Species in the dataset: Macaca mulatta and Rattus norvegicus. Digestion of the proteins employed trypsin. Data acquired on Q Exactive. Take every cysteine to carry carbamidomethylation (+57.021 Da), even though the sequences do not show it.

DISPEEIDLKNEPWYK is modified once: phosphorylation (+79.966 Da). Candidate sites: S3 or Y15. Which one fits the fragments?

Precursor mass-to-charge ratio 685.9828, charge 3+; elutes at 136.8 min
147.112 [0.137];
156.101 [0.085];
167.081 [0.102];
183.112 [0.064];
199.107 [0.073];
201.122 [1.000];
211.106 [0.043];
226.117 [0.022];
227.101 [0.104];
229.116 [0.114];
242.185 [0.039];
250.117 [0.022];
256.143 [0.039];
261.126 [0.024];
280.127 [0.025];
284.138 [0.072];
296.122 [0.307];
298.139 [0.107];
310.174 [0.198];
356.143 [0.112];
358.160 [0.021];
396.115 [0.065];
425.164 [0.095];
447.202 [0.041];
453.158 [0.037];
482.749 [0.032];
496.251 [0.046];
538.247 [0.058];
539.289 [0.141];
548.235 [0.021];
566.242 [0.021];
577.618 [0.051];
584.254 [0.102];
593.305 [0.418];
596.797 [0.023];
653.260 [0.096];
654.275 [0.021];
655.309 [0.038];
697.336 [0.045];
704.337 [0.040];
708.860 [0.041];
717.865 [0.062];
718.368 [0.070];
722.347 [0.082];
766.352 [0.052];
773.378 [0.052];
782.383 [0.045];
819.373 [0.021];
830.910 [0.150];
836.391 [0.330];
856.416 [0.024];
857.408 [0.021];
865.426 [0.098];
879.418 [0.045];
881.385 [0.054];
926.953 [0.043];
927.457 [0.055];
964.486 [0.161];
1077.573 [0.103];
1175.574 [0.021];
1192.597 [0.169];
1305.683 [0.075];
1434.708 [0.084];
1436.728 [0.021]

S3 bears the modification, and the peptide is DIS(ph)PEEIDLKNEPWYK. Checked against y(2) at 310.174, y(4) at 593.305 and y(6) at 836.391: S3 fits, no fit for Y15.

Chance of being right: 99%
Identified fragments: 147.112: y(1) | 199.107: internal-PE-CO | 201.122: a(2) | 211.106: b(2)-H2O | 227.101: internal-PE | 229.116: b(2) | 242.185: internal-LK | 256.143: internal-PW-CO | 284.138: internal-PW | 298.139: b(3)-H3PO4 | 310.174: y(2) | 356.143: internal-PEE | 358.160: internal-EID | 396.115: b(3) | 447.202: internal-PWY | 482.749: y(7)(2+) | 496.251: y(3) | 539.289: y(8)(2+) | 584.254: internal-PEEID | 593.305: y(4) | 596.797: y(9)(2+) | 697.336: internal-PEEIDL | 704.337: y(5)-H2O | 708.860: y(11)-H2O(2+) | 717.865: y(11)(2+) | 718.368: y(11)(2+) iso1 | 722.347: y(5) | 766.352: b(7)-H3PO4 | 773.378: y(12)-H2O(2+) | 782.383: y(12)(2+) | 819.373: y(6)-NH3 | 830.910: y(13)(2+) | 836.391: y(6) | 865.426: y(14)-H3PO4(2+) | 881.385: b(8)-H3PO4 | 964.486: y(7) | 1077.573: y(8) | 1175.574: y(9)-NH3 | 1192.597: y(9) | 1305.683: y(10) | 1434.708: y(11)